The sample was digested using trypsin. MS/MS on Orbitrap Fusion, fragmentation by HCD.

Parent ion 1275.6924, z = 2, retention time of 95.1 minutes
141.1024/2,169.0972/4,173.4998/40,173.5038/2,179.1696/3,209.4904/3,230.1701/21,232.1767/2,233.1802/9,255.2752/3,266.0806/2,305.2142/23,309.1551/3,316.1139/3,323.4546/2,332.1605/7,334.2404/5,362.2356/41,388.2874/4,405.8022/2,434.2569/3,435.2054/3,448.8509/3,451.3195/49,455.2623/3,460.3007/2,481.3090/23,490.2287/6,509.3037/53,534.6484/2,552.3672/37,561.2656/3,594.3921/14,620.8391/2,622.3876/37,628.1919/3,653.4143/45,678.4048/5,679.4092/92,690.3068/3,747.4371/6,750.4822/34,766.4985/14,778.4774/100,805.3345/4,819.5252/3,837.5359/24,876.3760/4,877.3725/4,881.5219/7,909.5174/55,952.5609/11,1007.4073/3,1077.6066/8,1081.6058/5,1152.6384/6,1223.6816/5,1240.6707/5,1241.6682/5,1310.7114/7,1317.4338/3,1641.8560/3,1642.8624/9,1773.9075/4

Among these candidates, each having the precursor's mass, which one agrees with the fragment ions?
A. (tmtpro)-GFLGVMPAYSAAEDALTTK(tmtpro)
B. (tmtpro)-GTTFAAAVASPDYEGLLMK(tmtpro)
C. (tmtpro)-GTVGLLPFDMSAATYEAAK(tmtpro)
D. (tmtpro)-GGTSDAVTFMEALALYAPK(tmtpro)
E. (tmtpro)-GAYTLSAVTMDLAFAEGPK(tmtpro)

A, that is, (tmtpro)-GFLGVMPAYSAAEDALTTK(tmtpro). The number of matched b and y ions is 19 for A, 2 for B, 2 for C, 2 for D and 3 for E.

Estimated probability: 0.99
Ion assignments: 778.4774: b5; 679.4092: b4; 909.5174: b6; 509.3037: b2; 451.3195: y1; 653.4143: y3; 362.2356: b1; 622.3876: b3; 552.3672: y2; 750.4822: a5; 837.5359: y5; 481.3090: a2; 305.2142: whole tag; 594.3921: a3; 766.4985: y4; 952.5609: y6; 1077.6066: b8; 1310.7114: y10; 881.5219: a6; 332.1605: internal PAY; 490.2287: internal PAYSA; 1152.6384: y8; 1081.6058: y7; 1241.6682: b9 iso1; 334.2404: a1; 1240.6707: b9; 1223.6816: y9; 169.0972: internal PA; 1641.8560: y13; 316.1139: internal AED; 819.5252: y5-18; 561.2656: internal PAYSAA; 141.1024: internal PA-28